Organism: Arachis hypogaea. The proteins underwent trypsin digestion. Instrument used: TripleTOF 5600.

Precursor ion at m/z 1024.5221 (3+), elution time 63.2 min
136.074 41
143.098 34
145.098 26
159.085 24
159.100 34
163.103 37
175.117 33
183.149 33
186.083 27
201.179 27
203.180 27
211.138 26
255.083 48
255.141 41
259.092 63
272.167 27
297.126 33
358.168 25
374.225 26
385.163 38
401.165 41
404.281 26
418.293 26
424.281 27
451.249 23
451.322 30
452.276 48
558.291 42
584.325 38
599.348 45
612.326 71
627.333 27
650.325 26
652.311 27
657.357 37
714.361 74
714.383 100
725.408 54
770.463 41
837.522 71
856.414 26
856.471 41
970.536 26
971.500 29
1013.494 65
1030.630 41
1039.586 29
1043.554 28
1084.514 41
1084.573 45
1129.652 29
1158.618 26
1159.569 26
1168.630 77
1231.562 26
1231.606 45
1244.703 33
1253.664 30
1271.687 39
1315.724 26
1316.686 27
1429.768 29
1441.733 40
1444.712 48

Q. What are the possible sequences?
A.
  (itraq8)-FFDPSDAFPLWEFESDVLLSHLR	0.99

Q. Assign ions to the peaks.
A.
- 175.12: y1
- 424.28: a1
- 452.28: b1
- 599.35: b2
- 714.36: y12-NH3(2+)
- 714.38: b3
- 837.52: y7
- 1013.49: b6
- 1039.59: y9
- 1084.51: b7
- 1168.63: y10
- 1231.61: b8
- 1315.72: y11
- 1441.73: b10
Another precursor seems to contribute: (itraq8)-SGYIMNTSIAGLENADVFLLVGTQPR, 3+, precursor 1024.21. Ions: b3 612.33, b4 725.41, y11 1244.70, y13 1429.77